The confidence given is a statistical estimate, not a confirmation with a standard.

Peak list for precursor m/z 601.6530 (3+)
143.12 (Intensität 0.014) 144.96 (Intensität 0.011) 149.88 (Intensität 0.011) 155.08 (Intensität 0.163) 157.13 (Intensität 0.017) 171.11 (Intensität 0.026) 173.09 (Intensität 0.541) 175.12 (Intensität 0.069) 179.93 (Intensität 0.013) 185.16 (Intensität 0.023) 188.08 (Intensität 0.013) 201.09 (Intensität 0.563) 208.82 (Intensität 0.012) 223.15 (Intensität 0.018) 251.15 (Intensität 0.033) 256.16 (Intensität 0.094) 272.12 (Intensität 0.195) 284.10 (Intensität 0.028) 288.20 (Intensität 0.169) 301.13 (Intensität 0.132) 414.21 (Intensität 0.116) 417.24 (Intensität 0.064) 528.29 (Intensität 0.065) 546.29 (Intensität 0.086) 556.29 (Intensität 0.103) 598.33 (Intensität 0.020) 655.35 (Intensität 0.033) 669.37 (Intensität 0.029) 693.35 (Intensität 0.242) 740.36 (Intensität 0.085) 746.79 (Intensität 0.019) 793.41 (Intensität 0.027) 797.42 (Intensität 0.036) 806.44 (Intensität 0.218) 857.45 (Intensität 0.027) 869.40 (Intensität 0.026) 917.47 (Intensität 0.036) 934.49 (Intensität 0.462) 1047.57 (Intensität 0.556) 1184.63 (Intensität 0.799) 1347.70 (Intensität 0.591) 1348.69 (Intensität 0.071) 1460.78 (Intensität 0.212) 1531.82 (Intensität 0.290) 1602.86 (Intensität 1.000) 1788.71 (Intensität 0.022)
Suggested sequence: AEAAIYHLQLFEELR
Certainty: high, 99%
Lower-ranked matches: none
Formula: C83H127N21O24
Theoretical neutral mass: 1801.9363 Da
Error: +0.5 ppm
Explained intensity: 89%
Bond coverage: 13 of 14
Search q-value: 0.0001
Protein match: Pyruvate kinase PKM (PKM, P14618)
Observed mass: 1801.937 Da
Specificity: one end was not made by the enzyme
Order not shown by the fragments: A1-E2
Marked peaks: y13 at 1602.86; y9 at 1184.63; y10 at 1347.70; b2 at 201.09; y8 at 1047.57; a2 at 173.09; y7 at 934.49; y12 at 1531.82; y5 at 693.35; y6 at 806.44; y11 at 1460.78; b3 at 272.12; y2 at 288.20; internal YH at 301.13; internal IYH at 414.21; internal AAI at 256.16; y4 at 546.29; y1 at 175.12; y3 at 417.24; y7-NH3 at 917.47; internal HL at 251.15; y14-H2O²⁺ at 857.45; y13-NH3²⁺ at 793.41; internal HL-CO at 223.15

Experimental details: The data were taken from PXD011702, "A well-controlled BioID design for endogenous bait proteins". The sample was prepared from Homo sapiens. The digesting enzyme was trypsin. Analysis was carried out on Q Exactive. The software merged each recognised isotope cluster into one peak at charge 1.